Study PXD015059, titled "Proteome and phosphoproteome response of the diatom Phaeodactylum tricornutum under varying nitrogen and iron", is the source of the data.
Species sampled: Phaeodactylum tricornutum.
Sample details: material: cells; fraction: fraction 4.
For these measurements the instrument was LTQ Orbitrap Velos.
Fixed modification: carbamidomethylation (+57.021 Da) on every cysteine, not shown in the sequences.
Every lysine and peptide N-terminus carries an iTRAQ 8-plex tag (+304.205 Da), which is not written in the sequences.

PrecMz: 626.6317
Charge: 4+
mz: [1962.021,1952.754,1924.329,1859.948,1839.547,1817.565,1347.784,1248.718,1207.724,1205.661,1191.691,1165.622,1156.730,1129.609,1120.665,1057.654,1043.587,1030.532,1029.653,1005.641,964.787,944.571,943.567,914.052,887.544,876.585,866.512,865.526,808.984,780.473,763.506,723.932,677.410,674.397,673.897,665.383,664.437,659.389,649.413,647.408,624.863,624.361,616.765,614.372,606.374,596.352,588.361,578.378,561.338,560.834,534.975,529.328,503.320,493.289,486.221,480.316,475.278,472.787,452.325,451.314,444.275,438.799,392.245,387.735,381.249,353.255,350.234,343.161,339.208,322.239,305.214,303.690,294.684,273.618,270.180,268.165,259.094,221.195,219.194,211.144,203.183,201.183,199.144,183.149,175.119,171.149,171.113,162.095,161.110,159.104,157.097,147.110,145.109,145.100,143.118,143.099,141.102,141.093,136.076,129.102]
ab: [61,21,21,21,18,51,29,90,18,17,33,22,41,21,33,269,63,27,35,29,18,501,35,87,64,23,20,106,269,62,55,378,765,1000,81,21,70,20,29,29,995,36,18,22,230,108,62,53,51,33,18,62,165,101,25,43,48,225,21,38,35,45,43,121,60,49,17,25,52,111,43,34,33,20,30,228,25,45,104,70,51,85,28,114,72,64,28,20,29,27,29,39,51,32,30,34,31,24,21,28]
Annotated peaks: int. VG-CO (129.10); int. LG-CO (143.12); int. VG (157.10); int. LG (171.11); int. VV-CO (171.15); y(1) (175.12); int. PL-CO (183.15); int. VV (199.14); int. PL (211.14); int. PLG (268.17); int. GLV (270.18); cleaved tag (305.21); int. VGAD (343.16); int. PLGL (381.25); b(1) (392.25); y(5)^2 (438.80); b(2)-H2O (475.28); int. PLGLV (480.32); b(2) (493.29); y(6)^2 (503.32); y(7)^2 (560.83); a(3) (578.38); b(3)-H2O (588.36); y(8)^2 (596.35); b(3) (606.37); y(9)^2 (624.86); y(3)-NH3 (647.41); a(4) (649.41); y(3) (664.44); y(10)^2 (674.40); b(4) (677.41); y(11)^2 (723.93); y(4) (763.51); y(12)^2 (780.47); y(13)^2 (808.98); y(14)^2 (865.53); y(5) (876.59); b(6) (887.54); y(15)^2 (914.05); b(7) (944.57); y(6) (1005.64); a(8) (1029.65); b(8) (1057.65); y(7) (1120.67); b(9) (1156.73); y(8) (1191.69); y(9) (1248.72); y(10) (1347.78)
Call: STLAPLGLVVGADELVGKR
Confidence in the match: confident
Next best: none
PTMs: only the fixed ones; Monoisotopic mass: 2502.4995 Da; Backbone bonds with an ion: 17 of 18; Precursor neutral mass: 2502.498 Da